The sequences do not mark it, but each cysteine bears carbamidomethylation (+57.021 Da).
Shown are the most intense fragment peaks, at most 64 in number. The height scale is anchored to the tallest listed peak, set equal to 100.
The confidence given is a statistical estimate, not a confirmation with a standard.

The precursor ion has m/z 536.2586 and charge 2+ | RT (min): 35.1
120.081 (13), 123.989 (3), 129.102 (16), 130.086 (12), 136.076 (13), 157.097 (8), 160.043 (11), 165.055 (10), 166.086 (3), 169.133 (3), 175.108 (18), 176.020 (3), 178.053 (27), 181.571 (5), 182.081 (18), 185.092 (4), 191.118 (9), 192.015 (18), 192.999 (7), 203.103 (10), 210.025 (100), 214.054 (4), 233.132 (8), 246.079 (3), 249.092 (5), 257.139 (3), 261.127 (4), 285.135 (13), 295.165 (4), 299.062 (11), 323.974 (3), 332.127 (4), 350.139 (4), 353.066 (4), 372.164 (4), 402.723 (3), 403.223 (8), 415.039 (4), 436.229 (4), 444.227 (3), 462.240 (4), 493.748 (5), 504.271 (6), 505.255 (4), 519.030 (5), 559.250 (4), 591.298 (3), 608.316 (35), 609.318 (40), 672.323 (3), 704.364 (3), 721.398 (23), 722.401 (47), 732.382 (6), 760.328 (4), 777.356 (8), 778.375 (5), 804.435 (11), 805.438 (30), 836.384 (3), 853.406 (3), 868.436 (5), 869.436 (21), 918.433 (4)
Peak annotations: 182.081 -> y1 +Y | 295.165 -> y2 +L | 853.406 -> y7 | 462.240 -> b4 | 777.356 -> b7 +NSN | 836.384 -> y7-NH3 | 444.227 -> b4-H2O | 559.250 -> b5-NH3 | 760.328 -> b7-NH3 | 191.118 -> a2 | 120.081 -> immonium F | 136.076 -> immonium Y
ID: AFKDNSNLY
Conf.: 90%
PTMs: none; Molecular formula: C48H70N12O16; Theoretical neutral mass: 1070.5033 Da; Bonds covered: 4 of 8; Species: Homo sapiens; Residues the ladder does not order: A1-F2, K3-D4, N5-N7
Further peaks fit a co-eluting peptide: TTM[Oxidation]LATRNF (2+, m/z 535.77): 166.086 -> y1 | 203.103 -> b2 | 350.139 -> b3 | 436.229 -> y3 | 608.316 -> y5 | 721.398 -> y6 | 868.436 -> y7

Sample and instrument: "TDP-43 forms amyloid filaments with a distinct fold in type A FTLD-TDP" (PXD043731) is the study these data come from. Source organism: Homo sapiens. Sarkosyl-insoluble, pronase-treated TDP-43 filaments dissolved in HFIP, reduced, alkylated, chymotrypsin-digested, STAGE-tip fractionated; nanoLC C18 (HSS T3) on Orbitrap Eclipse, DDA HCD MS2. Proteolysis: chymotrypsin. Instrument = Orbitrap Eclipse; fragmentation = HCD.